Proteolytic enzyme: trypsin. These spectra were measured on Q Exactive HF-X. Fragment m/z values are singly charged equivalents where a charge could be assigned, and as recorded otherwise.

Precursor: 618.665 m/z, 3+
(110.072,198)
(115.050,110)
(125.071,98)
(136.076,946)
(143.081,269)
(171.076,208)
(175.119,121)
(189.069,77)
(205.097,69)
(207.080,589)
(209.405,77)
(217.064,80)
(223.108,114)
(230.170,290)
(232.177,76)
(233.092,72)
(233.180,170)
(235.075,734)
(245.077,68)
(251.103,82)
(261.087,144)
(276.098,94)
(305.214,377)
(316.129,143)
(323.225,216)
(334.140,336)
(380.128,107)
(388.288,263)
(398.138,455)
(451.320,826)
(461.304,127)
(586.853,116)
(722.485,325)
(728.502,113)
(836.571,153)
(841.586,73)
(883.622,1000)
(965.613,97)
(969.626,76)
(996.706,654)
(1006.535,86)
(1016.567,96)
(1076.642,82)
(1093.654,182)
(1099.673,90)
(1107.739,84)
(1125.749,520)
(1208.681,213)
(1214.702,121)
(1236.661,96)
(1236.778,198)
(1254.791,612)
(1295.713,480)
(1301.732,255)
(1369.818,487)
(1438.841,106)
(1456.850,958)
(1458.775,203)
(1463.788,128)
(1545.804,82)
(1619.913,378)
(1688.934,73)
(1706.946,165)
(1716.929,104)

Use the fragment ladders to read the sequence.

Precursor m/z 618.665, charge 3+, neutral mass 1852.973 Da.

y ions in order from the C-terminus, measured from water plus a proton (19.018):
y1 451.320: +432.302 = K(+304.21)
y2 883.622: +432.302 = K(+304.21)
y3 996.706: +113.084 = L/I
y4 1125.749: +129.043 = E
y5 1254.791: +129.042 = E
y6 1369.818: +115.027 = D
y7 1456.850: +87.032 = S
y8 1619.913: +163.063 = Y
y9 1706.946: +87.033 = S
The last y ion falls 147.03 short of MH+, which corresponds to M(+15.99)

b ions in order from the N-terminus, measured from a proton (1.007):
b2 235.075: +234.068 = a gap that fits M(+15.99) + S (order open)
b3 398.138: +163.063 = Y

The matched peptide is M(ox)SYSDEEIK(tmtpro)K(tmtpro), calculated mass 1852.974 Da. Telling L from I takes more than these masses.

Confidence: confident, 99%
Marked peaks: {"136.076": "imm. Y", "171.076": "b2-CH4SO+", "207.080": "a2+", "217.064": "b2-H2O+", "223.108": "SY-CO internal", "233.092": "SY-H2O internal", "235.075": "b2+", "245.077": "DE internal", "251.103": "SY internal", "305.214": "whole tag", "334.140": "b3-CH4SO+", "380.128": "b3-H2O+", "398.138": "b3+", "451.320": "y1+", "883.622": "y2+", "996.706": "y3+", "1107.739": "y4-H2O+", "1125.749": "y4+", "1236.778": "y5-H2O+", "1254.791": "y5+", "1369.818": "y6+", "1438.841": "y7-H2O+", "1456.850": "y7+", "1619.913": "y8+", "1688.934": "y9-H2O+", "1706.946": "y9+"}